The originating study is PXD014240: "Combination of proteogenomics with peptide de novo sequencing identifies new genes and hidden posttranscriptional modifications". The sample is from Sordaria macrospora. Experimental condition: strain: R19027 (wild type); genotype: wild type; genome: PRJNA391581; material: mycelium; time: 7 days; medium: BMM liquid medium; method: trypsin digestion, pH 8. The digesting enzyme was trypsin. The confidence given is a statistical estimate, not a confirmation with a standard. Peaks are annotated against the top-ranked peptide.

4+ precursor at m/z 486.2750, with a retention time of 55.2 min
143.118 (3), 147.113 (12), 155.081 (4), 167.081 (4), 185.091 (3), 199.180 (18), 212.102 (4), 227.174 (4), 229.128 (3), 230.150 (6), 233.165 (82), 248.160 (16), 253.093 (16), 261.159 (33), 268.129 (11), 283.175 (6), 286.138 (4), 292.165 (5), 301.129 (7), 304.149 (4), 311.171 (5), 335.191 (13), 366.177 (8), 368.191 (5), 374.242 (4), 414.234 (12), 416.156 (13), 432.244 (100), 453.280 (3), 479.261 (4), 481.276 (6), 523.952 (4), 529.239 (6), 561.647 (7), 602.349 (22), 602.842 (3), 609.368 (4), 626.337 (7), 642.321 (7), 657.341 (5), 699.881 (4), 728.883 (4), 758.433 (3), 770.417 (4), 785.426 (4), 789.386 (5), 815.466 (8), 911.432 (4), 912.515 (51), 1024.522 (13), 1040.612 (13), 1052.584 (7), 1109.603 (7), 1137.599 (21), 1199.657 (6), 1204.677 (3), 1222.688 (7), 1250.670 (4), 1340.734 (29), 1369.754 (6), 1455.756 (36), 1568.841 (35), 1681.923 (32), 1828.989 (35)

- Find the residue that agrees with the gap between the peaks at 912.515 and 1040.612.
  They sit 128.097 apart, and that matches lysine (K) (residue mass 128.095).

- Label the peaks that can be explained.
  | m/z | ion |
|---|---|
| 147.113 | y1 +K |
| 248.160 | y2 +T |
| 335.191 | y3 +S |
| 432.244 | y4 +P |
| 758.433 | y8 |
| 815.466 | y9 +G |
| 912.515 | y10 +P |
| 1040.612 | y11 +K |
| 1455.756 | y14 +DHY |
| 1568.841 | y15 +I |
| 1681.923 | y16 +L |
| 1828.989 | y17 +F |
| 261.159 | b2 +LF |
| 374.242 | b3 +L |
| 602.349 | b5 +ID |
| 1340.734 | b12 |
| 230.150 | y2-H2O |
| 414.234 | y4-H2O |
| 1109.603 | b9-H2O |
| 233.165 | a2 |
| 155.081 | internal PG |
| 167.081 | internal PS-H2O |
| 185.091 | internal PS |
| 199.180 | internal LI-CO |
| 212.102 | internal PGG |
| 227.174 | internal LI |
| 253.093 | internal DH |
| 268.129 | internal PST-H2O |
| 283.175 | internal KPG |
| 286.138 | internal PST |
| 292.165 | internal YK |
| 301.129 | internal HY |
| 311.171 | internal PGGV |
| 366.177 | internal IDH |
| 368.191 | internal PGGVG |
| 416.156 | internal DHY |
| 479.261 | internal LIDH |
| 481.276 | internal PGGVGI |
| 529.239 | internal IDHY |

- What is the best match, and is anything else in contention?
  LFLIDHYKPGGVGIPSTK (confident, 99%)